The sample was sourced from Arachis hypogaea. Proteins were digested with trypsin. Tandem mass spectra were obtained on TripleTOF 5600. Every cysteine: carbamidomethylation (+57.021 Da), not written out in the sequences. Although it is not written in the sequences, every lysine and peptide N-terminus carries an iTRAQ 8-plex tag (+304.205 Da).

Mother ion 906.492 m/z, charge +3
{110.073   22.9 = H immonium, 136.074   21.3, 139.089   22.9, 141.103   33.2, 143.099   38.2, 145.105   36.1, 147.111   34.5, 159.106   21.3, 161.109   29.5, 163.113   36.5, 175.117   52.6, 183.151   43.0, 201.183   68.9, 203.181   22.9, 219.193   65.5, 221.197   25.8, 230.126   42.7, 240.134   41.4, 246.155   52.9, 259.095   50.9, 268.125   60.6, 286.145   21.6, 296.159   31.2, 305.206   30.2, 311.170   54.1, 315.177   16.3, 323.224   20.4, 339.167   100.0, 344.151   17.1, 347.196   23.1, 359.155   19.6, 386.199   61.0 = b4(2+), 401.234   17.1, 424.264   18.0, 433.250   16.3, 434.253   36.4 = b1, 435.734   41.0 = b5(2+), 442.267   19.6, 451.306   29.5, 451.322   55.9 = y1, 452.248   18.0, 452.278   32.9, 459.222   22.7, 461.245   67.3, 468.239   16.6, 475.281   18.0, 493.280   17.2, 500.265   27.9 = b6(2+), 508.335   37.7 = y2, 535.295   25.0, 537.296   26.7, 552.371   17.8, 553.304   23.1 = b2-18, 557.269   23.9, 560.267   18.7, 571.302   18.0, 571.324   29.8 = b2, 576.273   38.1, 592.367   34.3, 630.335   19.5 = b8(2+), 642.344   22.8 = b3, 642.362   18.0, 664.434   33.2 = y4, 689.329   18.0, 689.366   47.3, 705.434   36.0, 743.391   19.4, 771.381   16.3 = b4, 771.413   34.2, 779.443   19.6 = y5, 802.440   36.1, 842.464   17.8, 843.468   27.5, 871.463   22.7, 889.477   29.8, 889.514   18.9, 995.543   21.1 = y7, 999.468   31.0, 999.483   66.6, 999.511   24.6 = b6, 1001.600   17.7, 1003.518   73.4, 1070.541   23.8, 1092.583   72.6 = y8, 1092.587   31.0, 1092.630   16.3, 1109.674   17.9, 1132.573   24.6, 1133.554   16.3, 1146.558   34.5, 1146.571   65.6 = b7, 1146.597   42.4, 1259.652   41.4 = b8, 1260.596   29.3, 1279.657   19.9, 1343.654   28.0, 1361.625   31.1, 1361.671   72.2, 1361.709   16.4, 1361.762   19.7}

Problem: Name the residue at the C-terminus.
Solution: K = lysine.

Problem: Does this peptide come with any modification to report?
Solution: The answer is no.

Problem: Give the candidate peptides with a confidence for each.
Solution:
  EHAEVEFIVGPIPTDDGVGK (prob. 0.99)

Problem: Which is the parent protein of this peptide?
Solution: Alpha-mannosidase (Ahy_B08g089041, A0A444XWI3), residues 748 to 767 (not unique: other genes encoding it, 1).

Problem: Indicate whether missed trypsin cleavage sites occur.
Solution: There are none.